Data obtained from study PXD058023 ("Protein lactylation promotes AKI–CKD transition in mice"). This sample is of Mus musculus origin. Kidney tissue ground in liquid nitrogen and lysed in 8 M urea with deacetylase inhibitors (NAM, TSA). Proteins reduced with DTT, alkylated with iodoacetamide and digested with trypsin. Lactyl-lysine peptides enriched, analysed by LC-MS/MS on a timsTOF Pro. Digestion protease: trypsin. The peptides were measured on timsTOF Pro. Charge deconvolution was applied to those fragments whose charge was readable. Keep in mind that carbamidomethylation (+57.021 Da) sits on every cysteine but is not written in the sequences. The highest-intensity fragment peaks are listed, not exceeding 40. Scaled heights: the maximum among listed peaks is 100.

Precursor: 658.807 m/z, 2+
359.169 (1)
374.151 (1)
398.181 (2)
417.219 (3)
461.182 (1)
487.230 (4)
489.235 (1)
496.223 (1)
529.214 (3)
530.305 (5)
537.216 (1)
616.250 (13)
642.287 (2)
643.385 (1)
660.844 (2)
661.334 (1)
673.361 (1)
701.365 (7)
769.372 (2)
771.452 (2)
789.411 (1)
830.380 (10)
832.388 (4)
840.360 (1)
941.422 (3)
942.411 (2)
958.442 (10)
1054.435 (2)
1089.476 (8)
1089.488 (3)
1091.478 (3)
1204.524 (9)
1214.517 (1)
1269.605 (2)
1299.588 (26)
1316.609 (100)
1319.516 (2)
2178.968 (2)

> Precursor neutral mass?
1315.599 Da, where the mass equals 2 times (m/z − 1.00728).

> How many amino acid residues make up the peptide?
10 residues in total.

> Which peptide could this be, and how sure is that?
LNMQK(hib)SMQNH
How sure: 0.90
Lower-ranked matches: none found

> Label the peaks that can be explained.
398.18 -> y3 +QNH; 529.21 -> y4 +M; 616.25 -> y5 +S; 830.38 -> y6 +K(hib); 958.44 -> y7 +Q; 1089.48 -> y8 +M; 359.17 -> b3 +LNM; 487.23 -> b4 +Q; 701.37 -> b5 +K(hib); 941.42 -> y7-NH3; 1316.61 -> parent; 374.15 -> NMQ internal; 461.18 -> SMQN internal

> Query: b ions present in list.
b3, b4 and b5.

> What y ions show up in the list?
y3, y4, y5, y6, y7 and y8.